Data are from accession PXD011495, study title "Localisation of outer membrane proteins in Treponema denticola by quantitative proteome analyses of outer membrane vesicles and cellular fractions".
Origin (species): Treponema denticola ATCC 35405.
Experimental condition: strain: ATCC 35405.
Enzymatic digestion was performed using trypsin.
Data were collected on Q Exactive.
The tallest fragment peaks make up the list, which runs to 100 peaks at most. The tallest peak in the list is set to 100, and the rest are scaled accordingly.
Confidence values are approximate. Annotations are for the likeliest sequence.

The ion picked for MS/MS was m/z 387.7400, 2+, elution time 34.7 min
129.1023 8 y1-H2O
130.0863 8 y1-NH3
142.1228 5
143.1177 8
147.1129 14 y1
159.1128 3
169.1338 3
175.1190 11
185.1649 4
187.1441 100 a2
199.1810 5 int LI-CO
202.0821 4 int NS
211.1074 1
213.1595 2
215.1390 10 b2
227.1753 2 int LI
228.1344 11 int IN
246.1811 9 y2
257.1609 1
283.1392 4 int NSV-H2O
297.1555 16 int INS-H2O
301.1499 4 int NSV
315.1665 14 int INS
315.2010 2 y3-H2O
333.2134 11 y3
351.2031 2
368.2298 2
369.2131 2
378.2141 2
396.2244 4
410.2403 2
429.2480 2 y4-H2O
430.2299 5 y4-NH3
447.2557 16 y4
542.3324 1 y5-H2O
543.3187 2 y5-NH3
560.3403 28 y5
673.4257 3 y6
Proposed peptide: TLINSVK
How sure: 99%
Modifications: none; Mass error: +1.0 ppm; Bond coverage: 6 of 6; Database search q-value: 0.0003; Taxon: Treponema denticola; Neutral mass: 773.465 Da; Residues whose order the peaks leave open: none